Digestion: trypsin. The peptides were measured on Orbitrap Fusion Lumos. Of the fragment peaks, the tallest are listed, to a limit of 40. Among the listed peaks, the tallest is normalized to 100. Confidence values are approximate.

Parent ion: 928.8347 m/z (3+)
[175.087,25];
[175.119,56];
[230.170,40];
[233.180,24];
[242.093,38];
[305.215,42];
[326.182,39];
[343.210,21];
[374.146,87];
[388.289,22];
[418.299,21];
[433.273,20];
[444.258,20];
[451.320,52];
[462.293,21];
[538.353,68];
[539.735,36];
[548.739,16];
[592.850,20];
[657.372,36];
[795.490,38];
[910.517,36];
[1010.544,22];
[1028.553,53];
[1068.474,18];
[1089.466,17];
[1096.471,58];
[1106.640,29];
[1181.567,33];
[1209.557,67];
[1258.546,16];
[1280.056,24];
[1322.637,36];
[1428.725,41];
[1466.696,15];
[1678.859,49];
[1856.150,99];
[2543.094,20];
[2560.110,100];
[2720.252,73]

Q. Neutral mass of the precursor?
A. 2783.482 Da, from (m/z − 1.00728) × 3.

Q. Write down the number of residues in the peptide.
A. 17 residues long.

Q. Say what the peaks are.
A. 451.32 (y1), 538.35 (y2), 795.49 (y5), 910.52 (y6), 1106.64 (y8), 462.29 (b3(2+)), 592.85 (b5(2+)), 657.37 (b6(2+)), 1678.86 (b9), 305.22 (cleaved tag)

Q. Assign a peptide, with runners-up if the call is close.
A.
1. (tmtpro)-K(tmtpro)ADNFEYSDPVDGSISK(tmtpro) 99%

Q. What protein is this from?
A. Phosphoglucomutase-1 (Pgm1, Q9D0F9), residues 470 to 486.

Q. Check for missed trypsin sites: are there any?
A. Yes, 1: after K1.

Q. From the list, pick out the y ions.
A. y1, y2, y5, y6 and y8.